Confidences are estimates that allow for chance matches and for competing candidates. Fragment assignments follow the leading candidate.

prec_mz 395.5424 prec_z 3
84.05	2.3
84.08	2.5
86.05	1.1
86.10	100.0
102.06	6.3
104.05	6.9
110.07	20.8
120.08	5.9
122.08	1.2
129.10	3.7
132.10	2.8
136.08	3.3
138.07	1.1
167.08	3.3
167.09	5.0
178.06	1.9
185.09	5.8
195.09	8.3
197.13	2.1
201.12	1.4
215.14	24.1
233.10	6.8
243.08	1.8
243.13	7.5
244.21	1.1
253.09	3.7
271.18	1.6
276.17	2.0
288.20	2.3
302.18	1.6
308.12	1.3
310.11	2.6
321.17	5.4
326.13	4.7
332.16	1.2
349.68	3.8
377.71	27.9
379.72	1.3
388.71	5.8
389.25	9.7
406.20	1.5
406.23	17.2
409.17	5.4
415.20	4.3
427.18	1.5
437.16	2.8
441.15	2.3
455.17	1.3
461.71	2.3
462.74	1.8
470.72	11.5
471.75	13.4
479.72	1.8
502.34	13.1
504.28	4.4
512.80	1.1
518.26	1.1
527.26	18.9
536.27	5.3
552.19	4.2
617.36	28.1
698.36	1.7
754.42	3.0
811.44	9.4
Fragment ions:
132.10 → y(1)
288.20 → y(2)
389.25 → y(3)
502.34 → y(4)
617.36 → y(5)
754.42 → y(6)
377.71 → y(6)^2
811.44 → y(7)
406.23 → y(7)^2
471.75 → y(8)^2
536.27 → y(9)^2
243.13 → b(2)
527.26 → b(9)^2
271.18 → y(2)-17
462.74 → y(8)-18^2
518.26 → b(9)-18^2
215.14 → a(2)
167.09 → internal GH-28
195.09 → internal GH
253.09 → internal HD
310.11 → internal GHD
326.13 → internal MGH
441.15 → internal MGHD
455.17 → internal EMGH
84.05 → immonium E-18
86.10 → immonium L/I
102.06 → immonium E
104.05 → immonium M
110.07 → immonium H
Rank 1: LEMGHDITRL [0.99]
Modified residues: none | Elemental formula: C50H85N15O16S | Theoretical neutral mass: 1183.6019 Da | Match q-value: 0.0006 | Organism: Homo sapiens | Measured neutral mass: 1183.605 Da | Residues the ladder does not order: none

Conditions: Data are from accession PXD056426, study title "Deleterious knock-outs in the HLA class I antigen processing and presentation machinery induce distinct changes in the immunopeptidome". The origin of the sample is Homo sapiens. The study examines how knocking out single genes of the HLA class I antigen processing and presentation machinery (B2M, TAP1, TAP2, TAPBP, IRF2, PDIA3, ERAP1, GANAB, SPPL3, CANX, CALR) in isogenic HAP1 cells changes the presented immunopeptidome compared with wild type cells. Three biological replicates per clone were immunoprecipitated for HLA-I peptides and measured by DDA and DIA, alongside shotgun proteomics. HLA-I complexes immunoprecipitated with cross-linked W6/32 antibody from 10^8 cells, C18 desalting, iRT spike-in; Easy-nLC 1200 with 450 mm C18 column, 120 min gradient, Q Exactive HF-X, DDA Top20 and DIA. Conditions of this sample: strain: HAP1; material: cultured cells; extract: HLA class I immunopeptides (W6/32 immunoprecipitation). The workflow contained no protease digestion step. Fragmentation type: HCD.